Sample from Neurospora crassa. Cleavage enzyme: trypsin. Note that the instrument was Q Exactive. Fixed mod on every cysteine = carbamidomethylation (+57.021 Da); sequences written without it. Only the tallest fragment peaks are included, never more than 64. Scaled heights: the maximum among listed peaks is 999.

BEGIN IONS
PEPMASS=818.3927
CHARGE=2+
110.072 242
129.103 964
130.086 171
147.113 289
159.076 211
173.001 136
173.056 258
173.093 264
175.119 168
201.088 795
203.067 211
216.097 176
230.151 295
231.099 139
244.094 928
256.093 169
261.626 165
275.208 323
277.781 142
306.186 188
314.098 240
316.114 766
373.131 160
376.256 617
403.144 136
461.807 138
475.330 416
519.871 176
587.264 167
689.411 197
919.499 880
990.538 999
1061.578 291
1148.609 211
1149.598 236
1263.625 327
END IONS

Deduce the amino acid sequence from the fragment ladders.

Precursor m/z 818.3927 at 2+ works out to 1634.771 Da neutral mass.

The y series is read from the C-terminus and starts from water plus a proton (19.018):
y1 147.113: +128.095 = K
y2 275.208: +128.095 = K
y3 376.256: +101.048 = T
y4 475.330: +99.074 = V
y6 689.411: +214.081 = tentatively D + V, order unknown
y8 919.499: +230.088 = tentatively E + T, order unknown
y9 990.538: +71.039 = A
y10 1061.578: +71.040 = A
y11 1148.609: +87.031 = S
y12 1263.625: +115.016 = D
Delta (MH+ - last y): 372.15 = a mass that would fit W + W

b ladder as read from the N-terminus, with a proton (1.007) as the base:
b2 173.056: +172.049 = tentatively D + G, order unknown
b3 244.094: +71.038 = A
b4 373.131: +129.037 = E

Together the steps give <gap 172.049>AEDSAA<gap 230.088><gap 214.081>VTKK, with each open stretch written as its mass.

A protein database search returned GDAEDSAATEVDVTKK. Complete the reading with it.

GD weighs 172.048, for the gap of 172.049.
TE weighs 230.090, for the gap of 230.088.
VD weighs 214.095, for the gap of 214.081.
The whole peptide comes to 1634.764 Da, against 1634.771 measured.

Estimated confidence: 99%
Peak assignments:
y1-H2O	129.10
y1-NH3	130.09
y1	147.11
int. SA	159.08
b2	173.06
int. AT	173.09
int. AE	201.09
int. DS	203.07
a3	216.10
int. TK	230.15
b3	244.09
y2	275.21
int. DAE	316.11
b4	373.13
y3	376.26
int. AEDS	403.14
y4	475.33
y6	689.41
y8	919.50
y9	990.54
y10	1061.58
y11	1148.61
y12	1263.63